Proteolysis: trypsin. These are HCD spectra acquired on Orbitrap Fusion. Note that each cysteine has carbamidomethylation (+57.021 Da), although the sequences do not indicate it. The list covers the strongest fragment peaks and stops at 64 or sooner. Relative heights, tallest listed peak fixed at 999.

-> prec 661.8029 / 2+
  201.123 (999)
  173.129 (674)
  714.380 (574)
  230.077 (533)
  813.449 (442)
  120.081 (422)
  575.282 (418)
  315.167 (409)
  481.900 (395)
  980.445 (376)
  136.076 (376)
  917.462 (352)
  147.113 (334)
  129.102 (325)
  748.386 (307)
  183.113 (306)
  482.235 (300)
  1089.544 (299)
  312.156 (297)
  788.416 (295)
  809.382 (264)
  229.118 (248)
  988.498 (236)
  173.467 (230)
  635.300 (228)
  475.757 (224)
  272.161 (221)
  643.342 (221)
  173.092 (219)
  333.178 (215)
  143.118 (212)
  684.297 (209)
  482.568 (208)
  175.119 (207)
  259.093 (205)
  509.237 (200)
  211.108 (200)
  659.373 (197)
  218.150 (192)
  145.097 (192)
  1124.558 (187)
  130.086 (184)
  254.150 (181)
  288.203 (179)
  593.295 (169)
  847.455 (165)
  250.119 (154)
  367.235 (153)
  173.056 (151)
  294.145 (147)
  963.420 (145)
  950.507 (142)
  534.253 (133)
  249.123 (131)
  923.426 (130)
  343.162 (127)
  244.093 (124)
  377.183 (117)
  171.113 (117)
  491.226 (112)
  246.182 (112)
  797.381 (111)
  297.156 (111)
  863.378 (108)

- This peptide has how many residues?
  14 amino acid residues.

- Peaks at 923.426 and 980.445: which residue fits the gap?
  Observed 57.019, residue mass 57.021, matched to glycine (G).

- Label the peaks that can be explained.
  147.113 -> y1 | 218.150 -> y2 | 333.178 -> y3 | 809.382 -> y8 | 923.426 -> y9 | 980.445 -> y10 | 173.056 -> b2 | 230.077 -> b3 | 343.162 -> b4 | 129.102 -> y1-H2O | 130.086 -> y1-NH3 | 201.123 -> y2-NH3 | 315.167 -> y3-H2O | 963.420 -> y10-NH3 | 120.081 -> imm. F

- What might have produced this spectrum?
  N(deam)GGLGNGGTNFDAK
Certainty: 98%